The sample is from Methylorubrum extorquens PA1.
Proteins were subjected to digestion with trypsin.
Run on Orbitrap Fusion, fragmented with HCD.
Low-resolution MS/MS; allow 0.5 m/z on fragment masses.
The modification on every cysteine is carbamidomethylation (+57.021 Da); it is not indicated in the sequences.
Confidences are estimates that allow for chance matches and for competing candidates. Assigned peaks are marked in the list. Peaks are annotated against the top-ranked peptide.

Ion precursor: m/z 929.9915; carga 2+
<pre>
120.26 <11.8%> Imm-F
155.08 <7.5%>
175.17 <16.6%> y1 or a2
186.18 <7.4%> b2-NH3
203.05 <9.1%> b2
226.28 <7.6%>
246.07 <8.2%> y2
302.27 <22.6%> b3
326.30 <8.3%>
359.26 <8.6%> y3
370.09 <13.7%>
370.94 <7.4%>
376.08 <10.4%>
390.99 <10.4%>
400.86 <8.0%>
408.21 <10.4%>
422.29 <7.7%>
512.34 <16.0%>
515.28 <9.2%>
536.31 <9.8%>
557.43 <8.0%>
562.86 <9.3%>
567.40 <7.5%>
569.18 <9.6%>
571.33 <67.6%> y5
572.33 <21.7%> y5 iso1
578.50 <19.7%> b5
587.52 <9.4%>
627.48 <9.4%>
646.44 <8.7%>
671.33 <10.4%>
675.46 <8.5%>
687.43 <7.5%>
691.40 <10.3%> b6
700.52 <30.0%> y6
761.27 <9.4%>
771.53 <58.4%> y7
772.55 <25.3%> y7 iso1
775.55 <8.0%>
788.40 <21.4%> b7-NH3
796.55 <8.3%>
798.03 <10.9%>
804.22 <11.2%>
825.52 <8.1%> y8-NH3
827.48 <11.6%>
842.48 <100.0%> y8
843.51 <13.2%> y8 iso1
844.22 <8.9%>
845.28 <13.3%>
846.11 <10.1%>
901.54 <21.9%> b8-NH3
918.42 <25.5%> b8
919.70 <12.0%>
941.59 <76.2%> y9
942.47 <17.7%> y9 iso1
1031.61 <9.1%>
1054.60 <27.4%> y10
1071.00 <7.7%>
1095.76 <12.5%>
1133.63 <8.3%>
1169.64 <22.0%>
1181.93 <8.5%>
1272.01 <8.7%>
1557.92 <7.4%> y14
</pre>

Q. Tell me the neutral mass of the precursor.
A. 1857.968 Da, from (m/z − 1.00728) × 2.

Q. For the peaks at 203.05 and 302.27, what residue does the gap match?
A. The two peaks differ by 99.22; this matches valine (V), residue mass 99.07.

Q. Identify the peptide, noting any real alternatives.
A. AMVEFLNLVAAEPDIAR
Estimated probability: 0.99

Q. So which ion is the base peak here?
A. The signal at m/z 842.48 corresponds to y8, namely the last 8 residues (AAEPDIAR), charge 1+.

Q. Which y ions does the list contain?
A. y2, y3, y5, y6, y7, y8, y9, y10 and y14.

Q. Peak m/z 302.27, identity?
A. The signal at m/z 302.27 corresponds to b3, namely the first 3 residues (AMV), charge 1+.

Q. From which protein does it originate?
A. Methionine synthase (metH, A0AAX3WM97), residues 419 to 435 (other genes whose proteins hold it: 1).